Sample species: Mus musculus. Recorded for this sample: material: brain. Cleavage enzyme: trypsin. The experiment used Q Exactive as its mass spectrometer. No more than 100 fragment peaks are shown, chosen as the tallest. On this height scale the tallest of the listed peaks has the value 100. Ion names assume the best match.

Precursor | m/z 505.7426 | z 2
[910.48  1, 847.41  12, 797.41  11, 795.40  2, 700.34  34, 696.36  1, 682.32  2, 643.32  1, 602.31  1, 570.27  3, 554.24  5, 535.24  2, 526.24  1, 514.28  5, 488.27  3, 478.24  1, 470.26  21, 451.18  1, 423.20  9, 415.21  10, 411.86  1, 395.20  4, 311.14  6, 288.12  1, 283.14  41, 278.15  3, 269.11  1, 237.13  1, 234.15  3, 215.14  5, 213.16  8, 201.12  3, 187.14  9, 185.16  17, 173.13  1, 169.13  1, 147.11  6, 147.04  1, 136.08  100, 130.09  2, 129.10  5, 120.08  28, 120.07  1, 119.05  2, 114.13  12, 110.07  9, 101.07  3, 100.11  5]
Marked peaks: 110.07 (imm. H), 120.08 (imm. F), 129.10 (y1-H2O), 130.09 (y1-NH3), 136.08 (imm. Y), 147.11 (y1), 237.13 (internal-VH), 269.11 (internal-HM), 278.15 (y2), 283.14 (a2), 311.14 (b2), 415.21 (y3), 423.20 (internal-GEVH), 514.28 (y4), 643.32 (y5), 700.34 (y6), 847.41 (y7)
ID: YFGEVHMK (near certain)
Calculated mass: 1009.4691 Da; Error: +1.5 ppm; Share of listed intensity explained: 67%; Backbone bonds with an ion: 7 of 7; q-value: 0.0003; Source protein: Voltage-gated potassium channel regulatory subunit KCNF1 (Kcnf1, Q7TSH7); Protein positions: 94-101; Protein's organism: Mus musculus; Precursor neutral mass: 1009.471 Da; Order not shown by the fragments: none